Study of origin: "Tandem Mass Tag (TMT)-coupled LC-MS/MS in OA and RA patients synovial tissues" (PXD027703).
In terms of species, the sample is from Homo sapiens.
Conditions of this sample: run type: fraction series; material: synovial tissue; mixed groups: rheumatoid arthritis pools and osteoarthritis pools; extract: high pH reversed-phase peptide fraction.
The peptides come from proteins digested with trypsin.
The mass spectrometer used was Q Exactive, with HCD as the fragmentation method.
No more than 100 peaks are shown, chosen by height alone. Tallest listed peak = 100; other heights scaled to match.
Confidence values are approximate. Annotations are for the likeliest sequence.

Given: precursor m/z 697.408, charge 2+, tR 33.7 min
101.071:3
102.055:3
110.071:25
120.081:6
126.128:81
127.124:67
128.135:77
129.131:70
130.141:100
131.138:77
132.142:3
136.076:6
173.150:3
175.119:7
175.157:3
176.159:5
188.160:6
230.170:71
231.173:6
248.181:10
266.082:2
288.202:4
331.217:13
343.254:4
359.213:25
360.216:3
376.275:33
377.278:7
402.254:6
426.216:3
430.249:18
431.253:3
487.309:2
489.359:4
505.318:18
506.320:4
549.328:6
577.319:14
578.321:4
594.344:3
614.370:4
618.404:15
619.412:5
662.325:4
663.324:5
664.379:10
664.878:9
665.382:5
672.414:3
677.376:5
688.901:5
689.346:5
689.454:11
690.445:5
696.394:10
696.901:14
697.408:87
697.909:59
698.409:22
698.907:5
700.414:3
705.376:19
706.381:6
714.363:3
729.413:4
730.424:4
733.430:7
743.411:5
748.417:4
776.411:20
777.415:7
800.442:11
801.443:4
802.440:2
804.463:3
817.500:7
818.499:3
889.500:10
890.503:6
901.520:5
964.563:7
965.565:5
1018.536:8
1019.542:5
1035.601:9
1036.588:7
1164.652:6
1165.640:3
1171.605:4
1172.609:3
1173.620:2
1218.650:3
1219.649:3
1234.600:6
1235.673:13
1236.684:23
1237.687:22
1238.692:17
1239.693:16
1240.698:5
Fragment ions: 376.275 is y1; 505.318 is y2; 618.404 is y3; 817.500 is y5; 964.563 is y6; 1035.601 is y7; 359.213 is b1; 430.249 is b2; 577.319 is b3; 705.376 is b4; 776.411 is b5; 889.500 is b6; 1018.536 is b7; 487.309 is y2-H2O; 672.414 is y4-NH3; 331.217 is a1; 402.254 is a2; 549.328 is a3; 748.417 is a5; 688.901 is precursor-NH3^2; 697.408 is precursor^2; 101.071 is Q immonium; 102.055 is E immonium; 120.081 is F immonium; 230.170 is whole tag; 126.128 is reporter ion; 127.124 is reporter ion; 128.135 is reporter ion; 129.131 is reporter ion; 130.141 is reporter ion; 131.138 is reporter ion; 132.142 is reporter ion M+1; 231.173 is whole tag M+1; 360.216 is b1 M+1; 377.278 is y1 M+1; 431.253 is b2 M+1; 506.320 is y2 M+1; 578.321 is b3 M+1; 619.412 is y3 M+1; 697.909 is precursor^2 M+1; 698.409 is precursor^2 M+2; 698.907 is precursor^2 M+3; 706.381 is b4 M+1; 777.415 is b5 M+1; 818.499 is y5 M+1; 890.503 is b6 M+1; 965.565 is y6 M+1; 1019.542 is b7 M+1
Match: [TMT6plex]-EAFQALEK[TMT6plex] (0.99)
Chemical formula: C58[13C]8H106N12[15N]2O18
Backbone bonds with an ion: 7 of 7
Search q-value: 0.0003
Order taken from the database: none